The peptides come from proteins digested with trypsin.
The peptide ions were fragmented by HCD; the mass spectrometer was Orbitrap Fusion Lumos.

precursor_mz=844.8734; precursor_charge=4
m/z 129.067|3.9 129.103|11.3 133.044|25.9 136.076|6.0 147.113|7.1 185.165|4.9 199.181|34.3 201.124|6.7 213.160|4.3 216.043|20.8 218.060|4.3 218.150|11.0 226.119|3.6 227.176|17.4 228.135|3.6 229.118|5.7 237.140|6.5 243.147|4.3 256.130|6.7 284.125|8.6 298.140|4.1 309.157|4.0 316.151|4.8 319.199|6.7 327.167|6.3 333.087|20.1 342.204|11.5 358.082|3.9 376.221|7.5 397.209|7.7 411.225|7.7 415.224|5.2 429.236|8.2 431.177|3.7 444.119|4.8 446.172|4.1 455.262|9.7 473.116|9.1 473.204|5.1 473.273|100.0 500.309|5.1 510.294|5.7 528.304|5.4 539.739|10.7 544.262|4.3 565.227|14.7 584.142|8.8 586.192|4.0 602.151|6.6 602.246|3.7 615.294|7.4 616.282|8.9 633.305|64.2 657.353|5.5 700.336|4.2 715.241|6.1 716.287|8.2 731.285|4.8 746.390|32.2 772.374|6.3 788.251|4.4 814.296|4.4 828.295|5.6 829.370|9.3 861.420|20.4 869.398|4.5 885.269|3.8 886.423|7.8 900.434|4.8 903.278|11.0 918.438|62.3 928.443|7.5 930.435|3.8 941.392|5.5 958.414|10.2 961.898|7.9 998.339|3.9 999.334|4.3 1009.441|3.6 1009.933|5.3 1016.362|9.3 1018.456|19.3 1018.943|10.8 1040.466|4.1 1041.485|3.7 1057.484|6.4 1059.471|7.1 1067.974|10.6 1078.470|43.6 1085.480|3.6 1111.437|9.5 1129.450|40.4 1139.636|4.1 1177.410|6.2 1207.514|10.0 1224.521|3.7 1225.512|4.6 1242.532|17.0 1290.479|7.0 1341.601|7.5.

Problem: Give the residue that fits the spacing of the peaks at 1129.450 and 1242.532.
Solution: The gap is 113.082, which matches leucine or isoleucine (L/I), residue mass 113.084.

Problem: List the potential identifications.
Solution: ILDSVEDNY[Phospho]IVLNKDDNEEC[Carbamidomethyl]GDIC[Carbamidomethyl]PGTAK
Probability: 99%

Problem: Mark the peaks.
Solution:
- 129.10: y1-H2O
- 133.04: immonium C(cam)
- 136.08: immonium Y
- 147.11: y1
- 185.17: int IV-CO
- 199.18: a2
- 201.12: y2-NH3
- 213.16: int IV
- 216.04: immonium Y(ph)
- 218.06: int C[Carbamidomethyl]G
- 218.15: y2
- 227.18: b2
- 228.14: y5-H2O++
- 229.12: int LD
- 237.14: y5++
- 243.15: int NK
- 256.13: int PGT
- 298.14: int LDS-H2O
- 316.15: int LDS
- 319.20: y3
- 327.17: int PGTA
- 333.09: int C[Carbamidomethyl]GD
- 342.20: b3
- 358.08: int NY[Phospho]
- 376.22: y4
- 411.23: b4-H2O
- 415.22: int LDSV
- 429.24: b4
- 431.18: int DSVE
- 446.17: int C[Carbamidomethyl]GDI
- 455.26: y5-H2O
- 473.20: int NKDD
- 473.27: y5
- 500.31: a5
- 510.29: b5-H2O
- 528.30: b5
- 539.74: y10++
- 586.19: int DNY[Phospho]I
- 602.15: int EDNY[Phospho]
- 615.29: y6-H2O
- 616.28: y6-NH3
- 633.31: y6
- 657.35: b6
- 746.39: y7
- 772.37: b7
- 861.42: y8
- 869.40: b8-NH3
- 886.42: b8
- 900.43: y9-H2O
- 918.44: y9
- 961.90: y17++
- 1009.44: y18-H2O++
- 1009.93: y18-NH3++
- 1059.47: y19-NH3++
- 1067.97: y19++
- 1078.47: y10
- 1085.48: b18++
- 1111.44: b9-H2O
- 1129.45: b9
- 1207.51: y11
- 1224.52: b10-H2O
- 1225.51: b10-NH3
- 1242.53: b10
- 1341.60: b11

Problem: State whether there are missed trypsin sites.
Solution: Yes: after K14 (1 in all).